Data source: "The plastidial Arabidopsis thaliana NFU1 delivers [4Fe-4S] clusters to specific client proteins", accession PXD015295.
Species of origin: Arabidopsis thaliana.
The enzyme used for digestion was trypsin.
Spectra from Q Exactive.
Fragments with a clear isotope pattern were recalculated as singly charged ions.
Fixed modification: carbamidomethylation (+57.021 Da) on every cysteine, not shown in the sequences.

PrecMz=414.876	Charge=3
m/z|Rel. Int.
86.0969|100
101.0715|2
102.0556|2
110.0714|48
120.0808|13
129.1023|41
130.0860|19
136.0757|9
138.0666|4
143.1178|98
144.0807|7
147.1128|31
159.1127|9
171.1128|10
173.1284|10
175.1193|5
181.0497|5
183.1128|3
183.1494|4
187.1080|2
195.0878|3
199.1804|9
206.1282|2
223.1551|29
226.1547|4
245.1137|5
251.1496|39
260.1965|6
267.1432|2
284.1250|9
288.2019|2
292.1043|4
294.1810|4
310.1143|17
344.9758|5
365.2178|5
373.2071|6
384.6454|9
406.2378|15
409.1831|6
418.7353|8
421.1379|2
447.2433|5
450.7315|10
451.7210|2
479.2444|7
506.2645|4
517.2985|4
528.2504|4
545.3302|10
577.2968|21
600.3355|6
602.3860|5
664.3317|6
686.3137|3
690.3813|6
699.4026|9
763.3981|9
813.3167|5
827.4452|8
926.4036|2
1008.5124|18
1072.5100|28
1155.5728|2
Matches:
  GLDGHVM[+15.9949]EQLK (very high, 99%)
Modified residues: oxidation on M7; Molecular formula: C52H87N15O18S; Theoretical neutral mass: 1241.6074 Da; Intensity explained: 63%; Bonds covered: 8 of 10; Precursor neutral mass: 1241.606 Da; Order not shown by the fragments: G1-L2, E8-Q9
Marked peaks:
imm L/I	86.0969
imm Q	101.0715
imm E	102.0556
imm H	110.0714
y_1-H2O+	129.1023
y_1-NH3+	130.0860
a_2+	143.1178
y_1+	147.1128
b_2+	171.1128
internal GH	195.0878
y_2+	260.1965
internal DGH	310.1143
internal DGHV	409.1831
y_7-CH4SO++	418.7353
y_8-CH4SO++	447.2433
y_7++	450.7315
y_8++	479.2444
y_4+	517.2985
y_9-NH3++	528.2504
y_5-CH4SO+	600.3355
y_5+	664.3317
y_6-CH4SO+	699.4026
y_6+	763.3981
y_9-CH4SO+	1008.5124
y_9+	1072.5100